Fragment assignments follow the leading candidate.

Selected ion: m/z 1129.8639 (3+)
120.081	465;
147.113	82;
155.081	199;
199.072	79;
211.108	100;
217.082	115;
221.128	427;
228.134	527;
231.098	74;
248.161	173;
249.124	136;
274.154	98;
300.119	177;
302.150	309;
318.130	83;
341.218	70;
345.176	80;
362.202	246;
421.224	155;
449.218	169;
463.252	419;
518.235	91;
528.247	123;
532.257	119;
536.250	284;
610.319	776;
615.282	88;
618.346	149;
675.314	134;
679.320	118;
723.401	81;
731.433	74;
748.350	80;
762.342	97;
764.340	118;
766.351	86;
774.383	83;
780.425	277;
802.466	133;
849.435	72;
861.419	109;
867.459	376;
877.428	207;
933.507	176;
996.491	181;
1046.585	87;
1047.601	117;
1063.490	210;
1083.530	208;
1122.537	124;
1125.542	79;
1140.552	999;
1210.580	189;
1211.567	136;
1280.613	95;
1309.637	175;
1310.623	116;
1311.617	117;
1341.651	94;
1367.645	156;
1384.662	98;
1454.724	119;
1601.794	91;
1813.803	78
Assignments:
m/z 147.11: y1
m/z 248.16: y2
m/z 362.20: y3
m/z 463.25: y4
m/z 610.32: y5
m/z 723.40: y6
m/z 780.43: y7
m/z 867.46: y8
m/z 996.49: y9
m/z 1083.53: y10
m/z 1140.55: y11
m/z 1384.66: y13
m/z 249.12: b2
m/z 1125.54: b10
m/z 1311.62: b12
m/z 345.18: y3-NH3
m/z 849.44: y8-H2O
m/z 1122.54: y11-H2O
m/z 1280.61: y12-NH3
m/z 1367.65: y13-NH3
m/z 748.35: y14-H2O 2+
m/z 1813.80: y17-NH3
m/z 532.26: b5-H2O
m/z 679.32: b6-H2O
m/z 766.35: b7-H2O
m/z 221.13: a2
m/z 155.08: internal PG
m/z 199.07: internal SE-H2O
m/z 217.08: internal SE
m/z 231.10: internal ET
m/z 300.12: internal SET-H2O
m/z 302.15: internal FPG
m/z 318.13: internal SET
m/z 449.22: internal FPGF
m/z 528.25: internal PMLGE
m/z 536.25: internal PGFFS
m/z 675.31: internal PMLGEF
m/z 120.08: immonium F
Possible identities:
1) TFPGFFSPMLGEFVSETESR[+0.9840]GSESGIFTNTK, very likely, 90%
Elemental formula: C152H223N35O51S
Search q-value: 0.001
Source protein: Fibrinogen alpha chain (FGA, P02671)
Species: Homo sapiens
Observed mass: 3386.570 Da
Residues the ladder does not order: T1-F2, P3-L10, G11-E12, F13-E18, S19-R20

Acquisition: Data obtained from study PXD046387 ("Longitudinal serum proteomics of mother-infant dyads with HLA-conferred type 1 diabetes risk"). The sample originates from Homo sapiens. Sample conditions: material: cord blood serum; clinical group: HLA-conferred type 1 diabetes risk; time: birth. Protein digestion was performed with trypsin. Instrument: Q Exactive HF, HCD.